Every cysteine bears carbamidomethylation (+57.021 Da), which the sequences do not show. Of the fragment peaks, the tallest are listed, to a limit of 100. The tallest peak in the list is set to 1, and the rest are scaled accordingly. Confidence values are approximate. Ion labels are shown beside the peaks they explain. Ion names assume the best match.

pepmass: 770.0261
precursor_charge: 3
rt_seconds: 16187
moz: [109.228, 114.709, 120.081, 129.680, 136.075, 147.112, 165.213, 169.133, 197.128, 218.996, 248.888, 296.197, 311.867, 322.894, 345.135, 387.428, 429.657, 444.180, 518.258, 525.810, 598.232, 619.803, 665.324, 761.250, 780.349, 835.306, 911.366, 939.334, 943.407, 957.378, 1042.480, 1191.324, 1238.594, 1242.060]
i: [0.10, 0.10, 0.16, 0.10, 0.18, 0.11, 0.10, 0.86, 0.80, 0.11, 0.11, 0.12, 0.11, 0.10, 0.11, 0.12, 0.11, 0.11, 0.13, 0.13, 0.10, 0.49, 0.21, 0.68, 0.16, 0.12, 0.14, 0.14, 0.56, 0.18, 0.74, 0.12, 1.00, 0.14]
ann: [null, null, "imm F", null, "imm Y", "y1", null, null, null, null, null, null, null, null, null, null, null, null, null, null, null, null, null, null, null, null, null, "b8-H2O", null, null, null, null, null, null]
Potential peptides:
* [+42.0106]-CWNDNGPAIPVVYDFGDAKK: 60%
Observed mass: 2307.056 Da

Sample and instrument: The material is from Homo sapiens. Sample conditions: fraction: 10. Protease used: trypsin. The experiment used HCD for fragmentation.